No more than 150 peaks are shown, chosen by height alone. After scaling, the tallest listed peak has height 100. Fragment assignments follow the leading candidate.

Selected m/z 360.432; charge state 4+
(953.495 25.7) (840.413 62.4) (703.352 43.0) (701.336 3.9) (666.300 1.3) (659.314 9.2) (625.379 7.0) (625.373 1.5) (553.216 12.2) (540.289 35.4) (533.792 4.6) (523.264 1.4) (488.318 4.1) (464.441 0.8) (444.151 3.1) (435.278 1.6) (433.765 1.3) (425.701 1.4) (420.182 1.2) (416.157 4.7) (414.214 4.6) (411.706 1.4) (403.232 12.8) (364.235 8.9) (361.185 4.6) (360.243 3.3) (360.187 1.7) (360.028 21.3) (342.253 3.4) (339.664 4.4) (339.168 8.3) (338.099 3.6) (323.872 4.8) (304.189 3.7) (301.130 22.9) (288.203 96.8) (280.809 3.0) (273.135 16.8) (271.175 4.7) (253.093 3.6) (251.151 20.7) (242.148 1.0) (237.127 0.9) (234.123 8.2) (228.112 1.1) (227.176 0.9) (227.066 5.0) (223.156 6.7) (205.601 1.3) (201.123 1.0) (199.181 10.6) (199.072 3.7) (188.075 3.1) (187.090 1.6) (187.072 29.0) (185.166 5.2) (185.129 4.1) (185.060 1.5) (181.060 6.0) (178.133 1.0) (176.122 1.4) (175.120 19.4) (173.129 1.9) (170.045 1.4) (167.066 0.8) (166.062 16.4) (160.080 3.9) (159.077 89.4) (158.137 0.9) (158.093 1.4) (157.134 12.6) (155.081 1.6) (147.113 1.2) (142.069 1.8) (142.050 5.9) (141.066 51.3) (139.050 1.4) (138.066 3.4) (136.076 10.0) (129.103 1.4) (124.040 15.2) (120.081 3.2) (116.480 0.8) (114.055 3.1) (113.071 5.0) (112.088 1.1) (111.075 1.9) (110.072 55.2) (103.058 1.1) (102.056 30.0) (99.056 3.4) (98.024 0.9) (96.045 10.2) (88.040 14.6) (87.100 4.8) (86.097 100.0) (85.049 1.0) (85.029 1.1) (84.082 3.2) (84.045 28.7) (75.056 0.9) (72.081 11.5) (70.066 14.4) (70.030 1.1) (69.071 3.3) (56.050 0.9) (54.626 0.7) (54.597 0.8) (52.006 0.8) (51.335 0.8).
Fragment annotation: 175.120 = y1 +R | 288.203 = y2 +L | 403.232 = y3 +D | 540.289 = y4 +H | 703.352 = y5 +Y | 840.413 = y6 +H | 280.809 = y6(3+) | 953.495 = y7 +I | 533.792 = y8(2+) +L | 187.072 = b2 +GE | 158.093 = y1-NH3 | 271.175 = y2-NH3 | 523.264 = y4-NH3 | 411.706 = y6-H2O(2+) | 159.077 = a2 | 157.134 = int. AL-CO | 185.129 = int. AL | 199.181 = int. LI-CO | 223.156 = int. IH-CO | 227.176 = int. LI | 251.151 = int. IH | 253.093 = int. HD | 273.135 = int. HY-CO | 301.130 = int. HY | 364.235 = int. LIH | 414.214 = int. IHY | 416.157 = int. YHD | 553.216 = int. HYHD | 84.045 = imm(E-H2O) | 86.097 = imm(L/I) | 88.040 = imm(D) | 102.056 = imm(E) | 110.072 = imm(H) | 112.088 = imm(R-NH3) | 136.076 = imm(Y) | 85.049 = imm(E-H2O) 13C | 87.100 = imm(L/I) 13C | 103.058 = imm(E) 13C | 111.075 = imm(H) 13C | 158.137 = int. AL-CO 13C | 160.080 = a2 13C | 176.122 = y1 13C | 188.075 = b2 13C
First choice: GEDALIHYHDLR
P(correct): 0.99
Other possibilities: none
Cleavages seen: 9 of 11 | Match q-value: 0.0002 | Observed mass: 1437.699 Da

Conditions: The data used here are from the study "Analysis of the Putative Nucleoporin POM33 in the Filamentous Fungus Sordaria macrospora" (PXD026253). The sample was sourced from Sordaria macrospora. Sample details: material: mycelium; medium: biomalt maize medium (BMM), liquid; time: 3 days growth; extract: anti-TagRFP-T pulldown, in-gel tryptic digest. Proteins were subjected to digestion with trypsin. Spectra were acquired on Q Exactive HF. Multiply charged fragments may be listed at their singly charged m/z, since the data were charge-deconvoluted.